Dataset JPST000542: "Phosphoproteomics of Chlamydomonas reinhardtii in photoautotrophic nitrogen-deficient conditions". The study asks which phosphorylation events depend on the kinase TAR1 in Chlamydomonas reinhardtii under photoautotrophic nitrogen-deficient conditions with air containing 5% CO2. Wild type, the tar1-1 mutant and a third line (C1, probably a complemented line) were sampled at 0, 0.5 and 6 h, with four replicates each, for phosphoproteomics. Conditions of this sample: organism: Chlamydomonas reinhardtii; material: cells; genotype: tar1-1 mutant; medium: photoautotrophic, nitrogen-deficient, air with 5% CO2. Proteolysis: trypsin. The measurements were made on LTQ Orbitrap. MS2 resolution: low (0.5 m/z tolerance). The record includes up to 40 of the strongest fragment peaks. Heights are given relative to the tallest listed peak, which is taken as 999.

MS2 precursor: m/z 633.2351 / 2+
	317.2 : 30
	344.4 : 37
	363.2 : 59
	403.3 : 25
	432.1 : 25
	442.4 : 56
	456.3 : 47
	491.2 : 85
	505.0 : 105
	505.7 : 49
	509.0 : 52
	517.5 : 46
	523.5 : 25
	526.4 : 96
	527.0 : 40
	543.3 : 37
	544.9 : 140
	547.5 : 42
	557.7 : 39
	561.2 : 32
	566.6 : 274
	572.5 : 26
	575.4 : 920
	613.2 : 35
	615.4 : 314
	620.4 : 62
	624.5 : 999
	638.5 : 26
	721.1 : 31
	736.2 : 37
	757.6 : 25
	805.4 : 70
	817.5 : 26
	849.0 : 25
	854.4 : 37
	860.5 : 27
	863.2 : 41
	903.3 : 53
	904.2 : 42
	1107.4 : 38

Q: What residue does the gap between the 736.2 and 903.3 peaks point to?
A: The gap is 167.1, which matches serine (S) with phosphorylation, residue mass 167.0.

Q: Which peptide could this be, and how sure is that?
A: GTGFS[Phospho]FFGT[Phospho]GK - confident, 99%

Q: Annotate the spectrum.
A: 736.2 (y6) | 903.3 (y7) | 1107.4 (y9) | 363.2 (b4) | 491.2 (y5-98) | 805.4 (y7-98) | 403.3 (y7-98^2) | 505.0 (y9-98^2) | 432.1 (b5-98) | 863.2 (b8-18) | 624.5 (parent-18^2)

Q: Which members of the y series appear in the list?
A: y6, y7 and y9.